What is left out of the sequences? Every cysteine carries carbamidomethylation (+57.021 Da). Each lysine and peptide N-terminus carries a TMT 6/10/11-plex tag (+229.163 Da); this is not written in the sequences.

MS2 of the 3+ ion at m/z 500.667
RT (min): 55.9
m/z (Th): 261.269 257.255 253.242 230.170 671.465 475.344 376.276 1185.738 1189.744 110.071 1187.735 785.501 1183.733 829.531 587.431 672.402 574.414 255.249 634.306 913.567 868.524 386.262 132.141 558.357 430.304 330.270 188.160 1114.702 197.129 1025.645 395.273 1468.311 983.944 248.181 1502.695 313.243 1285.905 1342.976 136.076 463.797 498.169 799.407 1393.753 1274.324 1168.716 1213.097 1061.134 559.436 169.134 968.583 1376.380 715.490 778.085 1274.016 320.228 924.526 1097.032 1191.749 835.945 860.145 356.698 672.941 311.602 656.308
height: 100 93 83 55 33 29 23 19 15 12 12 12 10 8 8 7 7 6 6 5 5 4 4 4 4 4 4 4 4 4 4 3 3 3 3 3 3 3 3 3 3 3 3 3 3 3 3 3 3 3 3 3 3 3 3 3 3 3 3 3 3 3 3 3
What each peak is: cleaved tag at 230.17, y4 at 671.47, y2 at 475.34, y1 at 376.28, y5 at 785.50, b3 at 829.53, b1 at 587.43, y3 at 574.41, y6 at 913.57, b5 at 1025.65, b4^2 at 463.80, a1 at 559.44, b2 at 715.49
Match: KQNPVVK
Posterior probability: 0.99
PTMs: only the fixed ones
Theoretical neutral mass: 1498.9804 Da
Measured neutral mass: 1498.979 Da
Order taken from the database: none

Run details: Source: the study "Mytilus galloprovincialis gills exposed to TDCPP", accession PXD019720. The biological source of the sample is Mytilus galloprovincialis. Gill proteins extracted in urea/thiourea/CHAPS, pooled (4 gills), acetone-precipitated, reduced, alkylated, trypsin-digested, TMT6plex-labelled, high-pH reversed-phase fractionated (8 fractions); nanoLC-MS/MS on an LTQ Orbitrap Elite. Conditions of this sample: run type: fraction series; material: gills; mixed conditions: control, solvent control (acetone) and TDCPP 10 µg/L at 7 and 28 days; extract: high pH reversed-phase peptide fraction; fraction: fraction 7. Proteins were digested with trypsin. Spectra were acquired on LTQ Orbitrap Elite.